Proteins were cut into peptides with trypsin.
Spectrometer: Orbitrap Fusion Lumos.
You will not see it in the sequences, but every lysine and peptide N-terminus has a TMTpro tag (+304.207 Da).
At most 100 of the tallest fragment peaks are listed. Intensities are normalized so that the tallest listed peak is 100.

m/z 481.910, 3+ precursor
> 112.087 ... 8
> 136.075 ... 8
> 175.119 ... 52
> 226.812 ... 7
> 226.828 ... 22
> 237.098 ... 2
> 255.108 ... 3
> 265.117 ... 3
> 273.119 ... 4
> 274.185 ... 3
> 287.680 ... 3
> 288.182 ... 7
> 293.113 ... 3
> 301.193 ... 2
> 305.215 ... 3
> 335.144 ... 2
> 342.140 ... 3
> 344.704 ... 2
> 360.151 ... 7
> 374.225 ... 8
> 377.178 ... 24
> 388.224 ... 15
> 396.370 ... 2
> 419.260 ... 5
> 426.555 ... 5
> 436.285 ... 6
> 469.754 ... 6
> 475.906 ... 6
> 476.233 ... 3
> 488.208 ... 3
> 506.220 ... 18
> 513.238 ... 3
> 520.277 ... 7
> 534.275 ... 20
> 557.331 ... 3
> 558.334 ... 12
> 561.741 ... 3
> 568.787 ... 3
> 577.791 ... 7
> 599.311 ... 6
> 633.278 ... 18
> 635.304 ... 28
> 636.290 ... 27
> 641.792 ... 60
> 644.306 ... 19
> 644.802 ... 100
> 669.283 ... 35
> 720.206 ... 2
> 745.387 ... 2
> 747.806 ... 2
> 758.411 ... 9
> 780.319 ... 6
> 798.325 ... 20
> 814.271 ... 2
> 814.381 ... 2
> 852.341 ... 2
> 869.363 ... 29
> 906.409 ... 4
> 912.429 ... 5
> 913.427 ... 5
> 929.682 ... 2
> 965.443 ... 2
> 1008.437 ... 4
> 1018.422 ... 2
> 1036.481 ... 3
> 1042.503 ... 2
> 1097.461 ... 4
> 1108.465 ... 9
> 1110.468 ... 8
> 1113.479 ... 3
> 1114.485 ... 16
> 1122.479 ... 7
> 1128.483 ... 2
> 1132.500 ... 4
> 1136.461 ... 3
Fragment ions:
ion	m/z
y(1)	175.12
y(3)	377.18
y(4)	506.22
y(5)	669.28
y(5)^2	335.14
y(6)	798.33
y(7)	869.36
y(8)^2	513.24
b(1)	419.26
b(2)^2	288.18
b(4)^2	388.22
b(5)^2	469.75
b(6)^2	534.28
b(7)^2	577.79
b(8)^2	635.30
y(2)-NH3	273.12
y(3)-NH3	360.15
y(4)-H2O	488.21
y(6)-H2O	780.32
y(7)-NH3	852.34
y(8)-NH3	1008.44
b(2)-NH3	558.33
b(4)-NH3	758.41
b(7)-H2O^2	568.79
p-H2O^3	475.91
p-NH3^3	476.23
EY-CO internal	265.12
EY internal	293.11
imm. R-NH3	112.09
imm. Y	136.08
intact tag	305.22
ID: NRAEYESDR, probability 99%
Molecular formula: C53[13C]7H95N17[15N]2O22; Theoretical neutral mass: 1442.7075 Da; Explained intensity: 47%; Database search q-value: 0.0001; Order not fixed by the main ion series: none